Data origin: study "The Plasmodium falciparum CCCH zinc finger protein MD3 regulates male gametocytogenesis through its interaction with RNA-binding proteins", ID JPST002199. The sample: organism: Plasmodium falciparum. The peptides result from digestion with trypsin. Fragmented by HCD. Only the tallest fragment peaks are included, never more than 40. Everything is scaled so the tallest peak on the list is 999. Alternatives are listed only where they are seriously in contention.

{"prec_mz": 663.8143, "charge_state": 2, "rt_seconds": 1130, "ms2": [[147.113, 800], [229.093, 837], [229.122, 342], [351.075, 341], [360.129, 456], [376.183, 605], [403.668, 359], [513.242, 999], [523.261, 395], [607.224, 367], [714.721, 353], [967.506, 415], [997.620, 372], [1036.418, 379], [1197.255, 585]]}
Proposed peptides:
1) NNMNNIIHNDK, 99%
Elemental formula: C53H87N19O19S | Monoisotopic mass: 1325.6146 Da | Mass error: -0.4 ppm | Matched intensity: 43% | Cleavages seen: 4 of 10 | Measured neutral mass: 1325.614 Da
Assignments:
  147.113 y1+
  229.093 b2+
  376.183 y3+
  513.242 y4+